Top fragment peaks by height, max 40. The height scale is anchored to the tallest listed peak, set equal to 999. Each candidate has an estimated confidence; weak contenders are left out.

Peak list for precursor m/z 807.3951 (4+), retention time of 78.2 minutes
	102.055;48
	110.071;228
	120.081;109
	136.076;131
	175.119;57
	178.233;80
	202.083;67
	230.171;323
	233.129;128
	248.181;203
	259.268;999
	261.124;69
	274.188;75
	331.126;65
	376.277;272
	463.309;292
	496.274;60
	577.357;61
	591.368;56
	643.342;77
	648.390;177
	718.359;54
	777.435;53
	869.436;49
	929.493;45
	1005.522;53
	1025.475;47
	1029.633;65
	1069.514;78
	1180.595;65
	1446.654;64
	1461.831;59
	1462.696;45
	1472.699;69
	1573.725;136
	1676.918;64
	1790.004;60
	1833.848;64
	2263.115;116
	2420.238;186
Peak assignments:
ion	m/z
y1 +K(+229.16)	376.277
y2 +S	463.309
y3 +Q	591.368
y4 +G	648.390
y5 +E	777.435
b2 +NS	202.083
b3 +E	331.126
b13	1573.725
b15 +IM(+15.99)	1833.848
imm(E)	102.055
imm(H)	110.071
imm(F)	120.081
imm(Y)	136.076
cleaved tag	230.171
Likeliest peptide: NSELAYFHHAFQQIM(+15.99)PYLNEEGQSK(+229.16) 90%
Monoisotopic mass: 3225.5392 Da | Error: +3.7 ppm | Share of listed intensity explained: 41% | Order not fixed by the main ion series: N1-S2, L4-Q13, I14-M15, P16-E20

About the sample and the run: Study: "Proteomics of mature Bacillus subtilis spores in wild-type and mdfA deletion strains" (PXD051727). Species: Bacillus subtilis PY79. Sample details: strain: PY79; material: mature spores; extract: high pH reversed-phase peptide fraction; fraction: 4. The proteins were cleaved with trypsin. Instrument = Orbitrap Fusion.